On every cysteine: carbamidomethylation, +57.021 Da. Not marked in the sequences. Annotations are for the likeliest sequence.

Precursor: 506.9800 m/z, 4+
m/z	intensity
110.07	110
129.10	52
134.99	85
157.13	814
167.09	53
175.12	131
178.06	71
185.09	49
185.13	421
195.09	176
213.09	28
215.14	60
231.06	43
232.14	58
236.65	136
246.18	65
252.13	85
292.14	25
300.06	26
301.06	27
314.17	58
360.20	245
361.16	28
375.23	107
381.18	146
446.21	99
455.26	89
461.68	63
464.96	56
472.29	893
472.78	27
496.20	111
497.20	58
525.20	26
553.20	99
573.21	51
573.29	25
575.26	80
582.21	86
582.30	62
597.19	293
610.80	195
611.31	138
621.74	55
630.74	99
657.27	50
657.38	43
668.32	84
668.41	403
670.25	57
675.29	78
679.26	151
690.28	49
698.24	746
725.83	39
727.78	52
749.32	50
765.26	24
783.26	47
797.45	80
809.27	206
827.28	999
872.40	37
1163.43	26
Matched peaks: 175.12 y1+, 375.23 y3+, 472.29 y4+, 236.65 y4++, 668.41 y6+, 797.45 y7+, 582.30 y11++, 610.80 y12++, 668.32 y13++, 725.83 y14++, 195.09 b2+, 292.14 b3+, 446.21 b5+, 575.26 b6+, 690.28 b7+, 679.26 b14++, 727.78 b15++, 455.26 y4-NH3+, 573.29 y11-H2O++, 670.25 b14-H2O++, 167.09 a2+, 252.13 int. PPG, 381.18 int. PPGQ[Deamidated], 496.20 int. PPGQ[Deamidated]D, 110.07 imm(H)
Peptide matches:
1. GHPPGQ[Deamidated]DDGGGDHEPVPSLR (high, 99%)
Modified residues: deamidation on Q6
Share of listed intensity explained: 39%
Protein: Protein FAM8A1 (FAM8A1, Q9UBU6)
Protein positions: 10-29
Observed mass: 2023.891 Da
Residues whose order the peaks leave open: G1-H2, P4-G5, G10-H13, S18-L19

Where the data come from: Sample species: Homo sapiens. enzyme=trypsin. For these spectra the fragmentation method was HCD.